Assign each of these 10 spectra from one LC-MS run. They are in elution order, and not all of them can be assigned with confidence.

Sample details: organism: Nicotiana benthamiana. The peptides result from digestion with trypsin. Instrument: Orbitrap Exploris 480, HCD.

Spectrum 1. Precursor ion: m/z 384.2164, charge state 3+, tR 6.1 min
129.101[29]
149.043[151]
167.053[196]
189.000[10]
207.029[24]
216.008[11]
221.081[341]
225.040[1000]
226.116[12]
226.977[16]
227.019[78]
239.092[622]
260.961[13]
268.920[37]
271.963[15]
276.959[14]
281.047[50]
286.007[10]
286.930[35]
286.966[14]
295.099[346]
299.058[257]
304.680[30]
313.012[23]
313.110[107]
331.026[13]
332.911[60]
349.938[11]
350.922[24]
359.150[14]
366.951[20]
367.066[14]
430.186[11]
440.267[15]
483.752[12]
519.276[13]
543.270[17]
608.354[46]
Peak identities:
m/z 440.27: y3
m/z 608.35: y5
m/z 304.68: y5++
m/z 483.75: y8++
m/z 519.28: y9++
m/z 543.27: b5
m/z 129.10: y1-H2O
Peptide: LADKDPAHRK
ID confidence: 90%
PTMs: none | Molecular formula: C49H83N17O15

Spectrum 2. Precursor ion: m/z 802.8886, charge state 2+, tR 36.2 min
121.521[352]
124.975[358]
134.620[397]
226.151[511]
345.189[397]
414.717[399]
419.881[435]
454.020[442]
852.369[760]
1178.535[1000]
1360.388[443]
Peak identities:
m/z 852.37: y8
m/z 1178.54: y12
m/z 226.15: b2
Peptide: KPSNPASAPAYGSDSR
ID confidence: 60%
Alternative assignments: another sequence or form (prob. 40%)

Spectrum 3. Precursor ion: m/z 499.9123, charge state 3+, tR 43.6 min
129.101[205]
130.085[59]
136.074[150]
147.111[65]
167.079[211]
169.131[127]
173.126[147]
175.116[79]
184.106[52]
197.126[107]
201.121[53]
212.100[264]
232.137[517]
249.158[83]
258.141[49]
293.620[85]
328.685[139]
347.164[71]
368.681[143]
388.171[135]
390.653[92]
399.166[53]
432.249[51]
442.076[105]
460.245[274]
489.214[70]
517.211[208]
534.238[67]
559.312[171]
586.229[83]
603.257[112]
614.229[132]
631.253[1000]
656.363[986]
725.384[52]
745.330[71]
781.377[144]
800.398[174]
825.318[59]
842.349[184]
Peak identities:
m/z 175.12: y1
m/z 232.14: y2
m/z 347.16: y3
m/z 460.25: y4
m/z 559.31: y5
m/z 656.36: y6
m/z 328.69: y6++
m/z 388.17: b3
m/z 517.21: b4
m/z 631.25: b5
m/z 842.35: b7
m/z 614.23: b5-NH3
m/z 825.32: b7-NH3
m/z 489.21: a4
m/z 603.26: a5
m/z 169.13: int. PV-CO
m/z 184.11: int. NP-CO
m/z 197.13: int. PV
m/z 212.10: int. NP
Peptide: RAC[+57.0215]ENPNPVIDGR
ID confidence: 99%
PTMs: carbamidomethylation on C3 | Molecular formula: C60H100N22O21S

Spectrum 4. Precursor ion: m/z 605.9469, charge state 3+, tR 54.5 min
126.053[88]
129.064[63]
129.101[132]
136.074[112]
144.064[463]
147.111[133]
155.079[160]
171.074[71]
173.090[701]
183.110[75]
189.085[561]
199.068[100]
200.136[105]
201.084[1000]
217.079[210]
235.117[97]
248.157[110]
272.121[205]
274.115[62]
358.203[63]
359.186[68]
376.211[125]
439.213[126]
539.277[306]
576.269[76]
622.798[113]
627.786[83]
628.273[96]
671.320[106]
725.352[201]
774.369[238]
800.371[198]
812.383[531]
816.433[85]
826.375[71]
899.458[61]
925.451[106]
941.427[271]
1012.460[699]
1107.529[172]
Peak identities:
m/z 147.11: y1
m/z 439.21: y3
m/z 576.27: y4
m/z 774.37: y6
m/z 1107.53: y9
m/z 622.80: y10++
m/z 671.32: y11++
m/z 800.37: y14++
m/z 217.08: b2
m/z 129.10: y1-H2O
m/z 199.07: b2-H2O
m/z 189.09: a2
m/z 136.07: Imm-Y
Peptide: DTGSNPHGYLPTHYEK
ID confidence: 99%
PTMs: none | Molecular formula: C80H114N22O27

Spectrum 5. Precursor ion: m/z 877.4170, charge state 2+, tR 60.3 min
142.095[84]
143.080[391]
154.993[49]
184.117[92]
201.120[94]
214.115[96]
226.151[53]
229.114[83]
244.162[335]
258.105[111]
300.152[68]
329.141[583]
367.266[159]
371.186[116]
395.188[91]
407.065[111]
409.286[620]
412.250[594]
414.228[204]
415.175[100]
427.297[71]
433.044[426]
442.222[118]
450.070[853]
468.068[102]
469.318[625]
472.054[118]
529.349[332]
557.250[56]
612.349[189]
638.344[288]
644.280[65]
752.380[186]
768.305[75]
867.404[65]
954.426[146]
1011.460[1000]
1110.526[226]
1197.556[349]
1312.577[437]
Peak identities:
m/z 1110.53: y9
m/z 1197.56: y10
m/z 1312.58: y11
m/z 214.12: b2
m/z 329.14: b3
m/z 442.22: b4
m/z 557.25: b5
m/z 644.28: b6
m/z 414.23: a4
Peptide: NVDLDSAM[+15.9949]M[+15.9949]QNRSLK
ID confidence: 90%
PTMs: oxidation on M8 and oxidation on M9 | Molecular formula: C69H120N22O27S2

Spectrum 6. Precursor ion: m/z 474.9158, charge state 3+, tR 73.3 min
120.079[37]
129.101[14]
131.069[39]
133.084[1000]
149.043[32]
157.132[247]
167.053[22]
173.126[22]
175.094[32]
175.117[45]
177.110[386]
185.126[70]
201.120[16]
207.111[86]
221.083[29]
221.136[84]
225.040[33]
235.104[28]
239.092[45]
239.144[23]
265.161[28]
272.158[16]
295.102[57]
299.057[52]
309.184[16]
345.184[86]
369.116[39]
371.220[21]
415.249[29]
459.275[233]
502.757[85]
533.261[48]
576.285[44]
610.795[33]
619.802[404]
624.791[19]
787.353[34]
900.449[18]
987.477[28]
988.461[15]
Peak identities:
m/z 175.12: y1
m/z 175.09: y3++
m/z 533.26: y5
m/z 345.18: y6++
m/z 502.76: y9++
m/z 576.29: y10++
m/z 619.80: y11++
m/z 185.13: b2
m/z 272.16: b3
m/z 787.35: y7-NH3
m/z 900.45: y8-NH3
m/z 987.48: y9-NH3
m/z 610.80: y11-H2O++
m/z 157.13: a2
m/z 120.08: Imm-F
Peptide: AISFSIDRPSSSR
ID confidence: 99%
PTMs: none | Molecular formula: C60H99N19O21

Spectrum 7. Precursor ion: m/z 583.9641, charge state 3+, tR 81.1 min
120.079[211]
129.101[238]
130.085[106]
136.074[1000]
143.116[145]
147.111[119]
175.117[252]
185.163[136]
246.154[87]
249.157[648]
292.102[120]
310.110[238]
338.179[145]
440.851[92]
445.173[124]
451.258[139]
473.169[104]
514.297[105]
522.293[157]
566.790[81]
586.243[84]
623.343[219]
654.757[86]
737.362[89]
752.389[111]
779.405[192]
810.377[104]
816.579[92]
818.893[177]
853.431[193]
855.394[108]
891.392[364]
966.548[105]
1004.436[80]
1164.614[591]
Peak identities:
m/z 175.12: y1
m/z 338.18: y2
m/z 451.26: y3
m/z 522.29: y4
m/z 623.34: y5
m/z 752.39: y6
m/z 853.43: y7
m/z 1164.61: y10
m/z 737.36: y13++
m/z 818.89: y14++
m/z 810.38: y14-NH3++
m/z 249.16: a2
m/z 310.11: int. GDH
m/z 473.17: int. YGDH
m/z 136.07: Imm-Y
Peptide: LYGDHPTLTETALYR
ID confidence: 99%
PTMs: none | Molecular formula: C79H120N20O25

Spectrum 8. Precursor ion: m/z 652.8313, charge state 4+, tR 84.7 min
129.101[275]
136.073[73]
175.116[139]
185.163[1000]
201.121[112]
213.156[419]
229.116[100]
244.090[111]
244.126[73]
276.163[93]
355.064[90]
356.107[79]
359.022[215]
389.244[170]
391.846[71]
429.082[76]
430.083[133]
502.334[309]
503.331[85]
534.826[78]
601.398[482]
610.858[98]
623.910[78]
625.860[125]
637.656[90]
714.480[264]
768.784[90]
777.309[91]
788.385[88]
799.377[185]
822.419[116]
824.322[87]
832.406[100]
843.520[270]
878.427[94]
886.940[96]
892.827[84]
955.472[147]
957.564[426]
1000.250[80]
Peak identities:
m/z 175.12: y1
m/z 276.16: y2
m/z 389.24: y3
m/z 502.33: y4
m/z 601.40: y5
m/z 714.48: y6
m/z 843.52: y7
m/z 957.56: y8
m/z 822.42: y14++
m/z 886.94: y15++
m/z 955.47: y16++
m/z 799.38: y20+++
m/z 832.41: y21+++
m/z 213.16: b2
m/z 534.83: y9-NH3++
m/z 878.43: y15-NH3++
m/z 185.16: a2
m/z 201.12: int. VE-CO
m/z 229.12: int. VE
m/z 244.09: int. QD
m/z 244.13: int. DK
Peptide: IVEEDLHEAQDEDKNEIVIITR
ID confidence: 99%
PTMs: none | Molecular formula: C111H182N30O42

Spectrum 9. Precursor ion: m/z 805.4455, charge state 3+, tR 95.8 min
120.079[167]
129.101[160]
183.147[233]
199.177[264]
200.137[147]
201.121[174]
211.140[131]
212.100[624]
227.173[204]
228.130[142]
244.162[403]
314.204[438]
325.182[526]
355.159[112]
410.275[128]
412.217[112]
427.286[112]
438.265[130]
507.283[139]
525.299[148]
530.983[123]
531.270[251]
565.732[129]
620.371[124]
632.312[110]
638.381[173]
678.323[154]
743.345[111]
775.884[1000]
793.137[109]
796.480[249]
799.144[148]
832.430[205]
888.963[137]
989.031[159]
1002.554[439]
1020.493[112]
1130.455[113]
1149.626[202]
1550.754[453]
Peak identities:
m/z 531.27: y5
m/z 632.31: y6
m/z 1550.75: y14
m/z 775.88: y14++
m/z 832.43: y15++
m/z 888.96: y16++
m/z 989.03: y18++
m/z 211.14: b2
m/z 325.18: b3
m/z 438.27: b4
m/z 525.30: b5
m/z 638.38: b6
m/z 129.10: y1-H2O
m/z 743.35: y7-NH3
m/z 507.28: b5-H2O
m/z 620.37: b6-H2O
m/z 183.15: a2
m/z 199.18: int. IL-CO
m/z 200.14: int. NI-CO
m/z 201.12: int. IS
m/z 212.10: int. PN
m/z 227.17: int. IL
m/z 228.13: int. NI
m/z 314.20: int. ISI
m/z 427.29: int. ISIL
Peptide: IPNISILLPVEQSHIQTPTGEK
ID confidence: 90%
PTMs: none | Molecular formula: C108H180N28O34

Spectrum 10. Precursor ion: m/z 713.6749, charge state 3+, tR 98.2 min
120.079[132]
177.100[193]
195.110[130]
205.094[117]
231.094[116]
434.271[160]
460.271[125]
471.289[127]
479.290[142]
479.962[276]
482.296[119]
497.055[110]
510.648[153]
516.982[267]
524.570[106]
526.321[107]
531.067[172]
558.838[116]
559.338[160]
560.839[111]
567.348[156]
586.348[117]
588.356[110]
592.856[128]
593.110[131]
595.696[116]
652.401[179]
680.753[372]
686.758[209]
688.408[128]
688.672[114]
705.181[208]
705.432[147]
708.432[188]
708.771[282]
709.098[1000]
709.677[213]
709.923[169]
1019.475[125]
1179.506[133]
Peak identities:
m/z 460.27: y4
m/z 559.34: y5
m/z 1019.48: y9
m/z 1179.51: y10
m/z 205.09: b2
m/z 177.10: a2
m/z 120.08: Imm-F
Peptide: GFEALITEVC[+57.0215]DDTEVAELK
ID confidence: 90%
PTMs: carbamidomethylation on C10 | Molecular formula: C92H147N21O35S